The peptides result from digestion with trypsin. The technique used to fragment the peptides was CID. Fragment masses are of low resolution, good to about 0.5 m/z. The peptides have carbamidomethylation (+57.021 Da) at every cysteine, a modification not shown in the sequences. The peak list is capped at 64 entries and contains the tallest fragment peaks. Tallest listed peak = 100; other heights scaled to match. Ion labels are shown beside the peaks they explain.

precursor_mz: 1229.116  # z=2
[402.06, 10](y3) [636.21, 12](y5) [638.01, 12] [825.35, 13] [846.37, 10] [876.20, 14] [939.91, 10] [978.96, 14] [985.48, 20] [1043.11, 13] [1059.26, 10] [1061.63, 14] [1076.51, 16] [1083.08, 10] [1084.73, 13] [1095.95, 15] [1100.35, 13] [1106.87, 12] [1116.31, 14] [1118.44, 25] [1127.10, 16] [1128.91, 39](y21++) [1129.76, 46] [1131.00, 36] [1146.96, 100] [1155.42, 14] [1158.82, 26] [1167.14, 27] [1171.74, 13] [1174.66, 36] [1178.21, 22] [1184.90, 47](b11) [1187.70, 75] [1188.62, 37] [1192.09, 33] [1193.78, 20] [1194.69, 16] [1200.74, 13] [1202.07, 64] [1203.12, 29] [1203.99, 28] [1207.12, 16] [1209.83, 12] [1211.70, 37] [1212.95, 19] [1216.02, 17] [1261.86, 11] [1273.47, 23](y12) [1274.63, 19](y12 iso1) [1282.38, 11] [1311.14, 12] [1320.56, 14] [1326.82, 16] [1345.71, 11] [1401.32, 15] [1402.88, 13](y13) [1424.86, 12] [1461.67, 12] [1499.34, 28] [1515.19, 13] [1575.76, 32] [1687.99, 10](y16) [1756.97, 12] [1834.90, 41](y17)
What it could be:
1. ISPDPIFLTAESSTTGGFYAINR [90%]
Backbone bonds with an ion: 7 of 22 | Order not fixed by the main ion series: I1-S2, P3-I6, L8-A10, S12-F18, Y19-A20, I21-R23